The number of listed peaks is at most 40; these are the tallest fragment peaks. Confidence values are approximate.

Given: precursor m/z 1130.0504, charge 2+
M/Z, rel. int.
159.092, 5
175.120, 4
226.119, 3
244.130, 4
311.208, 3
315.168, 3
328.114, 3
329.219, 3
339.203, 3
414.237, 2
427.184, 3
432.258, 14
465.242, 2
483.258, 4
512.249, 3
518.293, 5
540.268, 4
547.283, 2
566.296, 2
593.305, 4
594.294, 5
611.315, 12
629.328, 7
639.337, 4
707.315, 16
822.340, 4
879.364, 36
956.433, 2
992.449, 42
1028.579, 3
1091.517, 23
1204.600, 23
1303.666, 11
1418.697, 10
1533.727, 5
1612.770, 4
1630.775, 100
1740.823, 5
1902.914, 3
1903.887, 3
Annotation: y1 175.120 | b3-H2O 226.119 | b3 244.130 | GSLG internal 315.168 | PDD internal 328.114 | b4-H2O 339.203 | b5 414.237 | PDDV internal 427.184 | y4 432.258 | b6-H2O 483.258 | PDDVL internal 540.268 | y5 547.283 | y11-NH3^2+ 594.294 | b7-H2O 611.315 | b7 629.328 | PDDVLV internal 639.337 | y6 707.315 | y7 822.340 | y8 879.364 | b10 956.433 | y9 992.449 | y10 1091.517 | y11 1204.600 | y12 1303.666 | y13 1418.697 | y14 1533.727 | y15-H2O 1612.770 | y15 1630.775 | y16-H2O 1740.823
Leading candidate: VGSLGSQPDDVLVLGDC(cam)DTGVR
P(correct): 99%
Calculated monoisotopic mass: 2258.0849 Da | Precursor error: +0.6 ppm | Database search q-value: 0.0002 | Species: Sordaria macrospora | Stretches of unproven order: V1-S3, L4-G5, S6-Q7, T19-V21

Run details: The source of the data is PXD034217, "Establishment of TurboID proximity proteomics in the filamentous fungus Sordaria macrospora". The origin of the sample is Sordaria macrospora. Recorded for this sample: material: mycelium; medium: Sordaria Westergaard's medium with 50 nM biotin and 40 mg/L arginine; time: 4 days growth; treatment: biotin boost 10 µM, 30 min; extract: biotin affinity purification (Strep-Tactin). The protein sample was treated with trypsin for digestion. Spectra from Q Exactive HF. Note that fragments of known charge are reported as if singly charged.